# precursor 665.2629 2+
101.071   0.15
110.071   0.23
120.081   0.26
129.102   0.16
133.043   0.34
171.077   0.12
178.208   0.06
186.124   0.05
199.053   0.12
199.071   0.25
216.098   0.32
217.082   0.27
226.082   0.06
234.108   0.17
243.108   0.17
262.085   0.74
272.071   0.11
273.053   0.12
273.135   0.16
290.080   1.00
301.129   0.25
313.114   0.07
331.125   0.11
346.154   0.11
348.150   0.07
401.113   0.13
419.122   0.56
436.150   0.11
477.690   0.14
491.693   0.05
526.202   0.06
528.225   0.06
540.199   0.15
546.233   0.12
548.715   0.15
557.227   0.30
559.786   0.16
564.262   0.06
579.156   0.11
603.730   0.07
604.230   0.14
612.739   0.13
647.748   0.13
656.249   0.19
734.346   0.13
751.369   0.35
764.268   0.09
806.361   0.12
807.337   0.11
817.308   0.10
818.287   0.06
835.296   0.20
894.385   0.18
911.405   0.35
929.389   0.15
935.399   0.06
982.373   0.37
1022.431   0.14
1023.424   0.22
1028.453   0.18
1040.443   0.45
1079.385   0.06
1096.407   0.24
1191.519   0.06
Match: C(cam)EEC(cam)GKAFNQS, very high
Mods: carbamidomethylation on C1 and carbamidomethylation on C4 | Molecular formula: C52H80N16O21S2 | Calculated monoisotopic mass: 1328.5125 Da | Explained intensity: 70% | Backbone bonds with an ion: 8 of 10 | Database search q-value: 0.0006 | Precursor neutral mass: 1328.511 Da | Peptide ends: one end was not made by the enzyme | Residues whose order the peaks leave open: C1-E2, G5-K6
Assigned peaks: 101.071 (Imm-Q); 120.081 (Imm-F); 133.043 (a1); 186.124 (int. GK); 216.098 (y2-H2O); 217.082 (y2-NH3); 234.108 (y2); 243.108 (int. NQ); 262.085 (a2); 272.071 (b2-H2O); 290.080 (b2); 331.125 (y3-NH3); 346.154 (int. C(cam)GK); 348.150 (y3); 401.113 (b3-H2O); 419.122 (b3); 491.693 (b8++); 540.199 (b9-NH3++); 548.715 (b9++); 579.156 (b4); 603.730 (b10-H2O++); 604.230 (b10-NH3++); 612.739 (b10++); 656.249 (p-H2O++); 734.346 (y7-NH3); 751.369 (y7); 764.268 (b6); 818.287 (b7-NH3); 835.296 (b7); 894.385 (y8-NH3); 911.405 (y8); 982.373 (b8); 1022.431 (y9-H2O); 1023.424 (y9-NH3); 1040.443 (y9); 1079.385 (b9-NH3); 1096.407 (b9)

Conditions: Run on Orbitrap Fusion ETD, fragmented with HCD. Sample: chemically synthesised peptides.